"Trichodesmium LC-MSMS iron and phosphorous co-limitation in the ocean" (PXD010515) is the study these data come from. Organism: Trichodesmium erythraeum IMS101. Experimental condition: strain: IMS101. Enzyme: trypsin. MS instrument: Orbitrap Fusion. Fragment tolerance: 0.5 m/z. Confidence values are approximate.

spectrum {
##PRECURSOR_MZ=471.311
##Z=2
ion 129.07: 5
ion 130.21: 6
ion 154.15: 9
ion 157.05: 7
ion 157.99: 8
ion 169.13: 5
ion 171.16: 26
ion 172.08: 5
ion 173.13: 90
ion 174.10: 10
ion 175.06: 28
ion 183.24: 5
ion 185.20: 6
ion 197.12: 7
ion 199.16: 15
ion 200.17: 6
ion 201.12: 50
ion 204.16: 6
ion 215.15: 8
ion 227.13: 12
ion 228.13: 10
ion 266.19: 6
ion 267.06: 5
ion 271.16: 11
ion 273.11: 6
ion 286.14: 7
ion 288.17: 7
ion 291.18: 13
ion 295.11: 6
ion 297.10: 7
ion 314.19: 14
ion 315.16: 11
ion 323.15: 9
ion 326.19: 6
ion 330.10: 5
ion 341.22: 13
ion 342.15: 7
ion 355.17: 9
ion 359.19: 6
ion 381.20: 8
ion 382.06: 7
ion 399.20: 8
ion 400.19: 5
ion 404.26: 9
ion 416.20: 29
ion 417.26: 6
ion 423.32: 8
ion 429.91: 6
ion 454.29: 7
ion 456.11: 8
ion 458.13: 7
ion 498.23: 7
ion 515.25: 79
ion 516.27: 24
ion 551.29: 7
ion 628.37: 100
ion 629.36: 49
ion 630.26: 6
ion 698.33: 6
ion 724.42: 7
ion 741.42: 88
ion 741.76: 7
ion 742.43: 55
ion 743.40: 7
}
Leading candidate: SLLLVQLR
Reliability: 99%
PTMs: none
Share of listed intensity explained: 59%
Bonds covered: 6 of 7
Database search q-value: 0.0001
Labelled peaks:
  175.06 y1
  288.17 y2
  416.20 y3
  515.25 y4
  628.37 y5
  741.42 y6
  201.12 b2
  314.19 b3
  157.05 y1-18
  271.16 y2-17
  724.42 y6-17
  173.13 a2
  286.14 a3
  399.20 y3-17 or a4
  417.26 y3 M+1
  516.27 y4 M+1
  629.36 y5 M+1